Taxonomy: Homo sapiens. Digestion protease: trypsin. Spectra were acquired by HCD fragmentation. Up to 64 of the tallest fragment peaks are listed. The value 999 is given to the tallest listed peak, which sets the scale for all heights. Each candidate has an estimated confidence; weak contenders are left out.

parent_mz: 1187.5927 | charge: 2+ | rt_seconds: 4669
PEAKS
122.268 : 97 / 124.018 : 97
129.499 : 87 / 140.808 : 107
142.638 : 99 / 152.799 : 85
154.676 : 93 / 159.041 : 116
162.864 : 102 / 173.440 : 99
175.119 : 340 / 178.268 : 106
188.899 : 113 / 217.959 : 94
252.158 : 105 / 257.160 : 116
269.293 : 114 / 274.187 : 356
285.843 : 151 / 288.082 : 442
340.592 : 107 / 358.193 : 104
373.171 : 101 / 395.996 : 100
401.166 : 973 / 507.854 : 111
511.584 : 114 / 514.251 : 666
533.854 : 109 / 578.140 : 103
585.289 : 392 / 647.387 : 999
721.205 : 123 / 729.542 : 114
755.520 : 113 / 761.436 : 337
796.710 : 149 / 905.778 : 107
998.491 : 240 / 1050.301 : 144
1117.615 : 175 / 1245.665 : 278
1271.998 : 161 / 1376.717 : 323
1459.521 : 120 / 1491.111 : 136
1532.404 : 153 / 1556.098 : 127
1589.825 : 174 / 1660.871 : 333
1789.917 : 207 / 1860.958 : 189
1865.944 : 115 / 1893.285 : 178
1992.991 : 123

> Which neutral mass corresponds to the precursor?
Result 2373.171 Da; calc: (m/z − 1.00728) × 2.

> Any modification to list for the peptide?
Yes, it carries carbamylation on the N-terminus.

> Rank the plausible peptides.
- [+43.0058]-DELLAEANVMQQLDNPYIVR (0.99)

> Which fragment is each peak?
159.041 is b1 | 175.119 is y1 | 257.160 is y2-NH3 | 274.187 is y2 | 288.082 is b2 | 373.171 is a3 | 401.166 is b3 | 514.251 is b4 | 585.289 is b5 | 647.387 is y5 | 761.436 is y6 | 998.491 is b9 | 1117.615 is y9 | 1245.665 is y10 | 1376.717 is y11 | 1589.825 is y13 | 1660.871 is y14 | 1789.917 is y15 | 1860.958 is y16